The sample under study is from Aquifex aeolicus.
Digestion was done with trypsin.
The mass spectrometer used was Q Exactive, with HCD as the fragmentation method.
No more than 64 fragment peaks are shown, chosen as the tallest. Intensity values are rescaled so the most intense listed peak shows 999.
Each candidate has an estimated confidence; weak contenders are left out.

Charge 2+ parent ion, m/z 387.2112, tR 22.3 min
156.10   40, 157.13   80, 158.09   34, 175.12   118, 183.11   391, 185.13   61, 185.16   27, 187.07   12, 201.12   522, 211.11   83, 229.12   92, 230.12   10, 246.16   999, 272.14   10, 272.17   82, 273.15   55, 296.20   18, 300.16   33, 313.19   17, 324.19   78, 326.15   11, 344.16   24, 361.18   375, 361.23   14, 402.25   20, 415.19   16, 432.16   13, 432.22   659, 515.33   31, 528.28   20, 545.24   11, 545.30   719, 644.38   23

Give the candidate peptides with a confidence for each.
1. EVLADAR [99%]

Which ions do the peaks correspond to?
157.13 -> internal LA-CO; 158.09 -> y1-NH3; 175.12 -> y1; 185.13 -> internal LA; 187.07 -> internal AD; 201.12 -> a2; 211.11 -> b2-H2O; 229.12 -> b2; 246.16 -> y2; 273.15 -> y5²⁺; 300.16 -> internal LAD; 324.19 -> b3-H2O; 344.16 -> y3-NH3; 361.18 -> y3; 415.19 -> y4-NH3; 432.22 -> y4; 528.28 -> y5-NH3; 545.30 -> y5; 644.38 -> y6

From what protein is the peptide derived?
Ferredoxin oxidoreductase beta subunit (forB2, O67230), residues 249 to 255.

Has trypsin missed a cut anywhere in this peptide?
None present.

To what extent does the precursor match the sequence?
The mass error is -0.1 ppm, as the calculated m/z is 387.2112.

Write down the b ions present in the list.
b2.